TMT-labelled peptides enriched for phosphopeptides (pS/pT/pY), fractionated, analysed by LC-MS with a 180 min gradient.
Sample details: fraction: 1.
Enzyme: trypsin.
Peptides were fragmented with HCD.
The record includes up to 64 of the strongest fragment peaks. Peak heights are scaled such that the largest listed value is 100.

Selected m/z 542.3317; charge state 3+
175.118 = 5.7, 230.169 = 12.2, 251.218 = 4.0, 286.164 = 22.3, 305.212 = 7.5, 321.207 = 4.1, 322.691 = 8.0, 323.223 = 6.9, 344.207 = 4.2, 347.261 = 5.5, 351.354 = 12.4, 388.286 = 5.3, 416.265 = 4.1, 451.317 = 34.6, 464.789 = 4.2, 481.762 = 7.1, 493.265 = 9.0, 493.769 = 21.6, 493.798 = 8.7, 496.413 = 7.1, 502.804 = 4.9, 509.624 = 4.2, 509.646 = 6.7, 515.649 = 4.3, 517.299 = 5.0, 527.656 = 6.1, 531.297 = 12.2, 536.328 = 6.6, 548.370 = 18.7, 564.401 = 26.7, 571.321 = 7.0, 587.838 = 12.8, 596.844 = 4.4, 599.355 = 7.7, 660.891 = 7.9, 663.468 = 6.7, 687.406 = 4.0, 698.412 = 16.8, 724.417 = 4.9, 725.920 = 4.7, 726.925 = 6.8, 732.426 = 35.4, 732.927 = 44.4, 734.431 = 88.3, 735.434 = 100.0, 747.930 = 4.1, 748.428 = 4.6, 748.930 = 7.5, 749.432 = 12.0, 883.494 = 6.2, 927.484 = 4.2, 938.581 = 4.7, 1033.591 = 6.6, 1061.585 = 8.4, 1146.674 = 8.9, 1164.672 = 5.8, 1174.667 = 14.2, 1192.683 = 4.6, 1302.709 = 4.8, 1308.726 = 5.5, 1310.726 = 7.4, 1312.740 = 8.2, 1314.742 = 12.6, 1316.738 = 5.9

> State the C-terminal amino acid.
It is lysine (K).

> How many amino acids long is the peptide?
9 amino acid residues.

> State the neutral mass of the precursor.
Neutral mass: 1623.973 Da; formula: (m/z − 1.00728) × 3.

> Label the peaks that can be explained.
451.317 is y1 | 564.401 is y2 | 1174.667 is b8 | 587.838 is b8^2 | 531.297 is b7^2 | 1146.674 is a8 | 1061.585 is b7 | 305.212 is tag ion | 481.762 is b6^2 | 663.468 is y3 | 536.328 is parent-H2O^3 | 1033.591 is a7 | 1164.672 is y8 | 938.581 is y6 | 344.207 is b3^2 | 687.406 is b3

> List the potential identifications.
#1 (+304.21)-RPESSTVLK(+304.21)	95%